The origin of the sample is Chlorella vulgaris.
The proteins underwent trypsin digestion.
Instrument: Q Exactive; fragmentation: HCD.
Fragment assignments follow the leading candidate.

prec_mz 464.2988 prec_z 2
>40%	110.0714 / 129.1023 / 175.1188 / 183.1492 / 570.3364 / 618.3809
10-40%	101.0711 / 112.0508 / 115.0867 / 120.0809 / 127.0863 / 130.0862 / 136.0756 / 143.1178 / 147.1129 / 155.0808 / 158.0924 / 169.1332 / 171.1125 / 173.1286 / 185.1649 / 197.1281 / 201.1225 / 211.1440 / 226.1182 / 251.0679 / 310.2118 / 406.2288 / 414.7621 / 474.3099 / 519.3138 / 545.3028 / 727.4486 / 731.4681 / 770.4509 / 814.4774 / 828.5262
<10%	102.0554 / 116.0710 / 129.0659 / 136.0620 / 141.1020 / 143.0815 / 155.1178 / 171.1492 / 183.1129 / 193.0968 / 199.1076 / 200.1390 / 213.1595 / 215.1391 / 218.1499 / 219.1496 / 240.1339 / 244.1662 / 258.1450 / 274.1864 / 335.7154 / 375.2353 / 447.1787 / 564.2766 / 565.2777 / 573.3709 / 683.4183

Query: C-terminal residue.
The residue is lysine (K).

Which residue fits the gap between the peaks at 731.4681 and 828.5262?
The residue mass of proline (P) is 97.0528, which matches the gap of 97.0581.

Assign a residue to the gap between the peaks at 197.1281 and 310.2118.
The residue matching the gap of 113.0837 is leucine or isoleucine (L/I), residue mass 113.0841.

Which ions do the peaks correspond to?
129.1023 (y1-18) | 130.0862 (y1-17) | 147.1129 (y1) | 169.1332 (a2) | 197.1281 (b2) | 200.1390 (y2-18) | 201.1225 (y2-17) | 218.1499 (y2) | 310.2118 (b3) | 406.2288 (y4) | 414.7621 (y8^2) | 519.3138 (y5) | 618.3809 (y6) | 731.4681 (y7) | 828.5262 (y8)

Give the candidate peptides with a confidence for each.
VPIVLSTAK - 0.99

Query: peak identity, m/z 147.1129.
The peak at m/z 147.1129 belongs to y1, i.e. the last residue (K), charge 1+.

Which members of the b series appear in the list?
b2 and b3.

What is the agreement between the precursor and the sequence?
The error is +3.2 ppm relative to the theoretical m/z of 464.2973.

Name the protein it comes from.
Uncharacterized protein (D9Q98_009174, A0A9D4TNZ0), residues 38 to 46.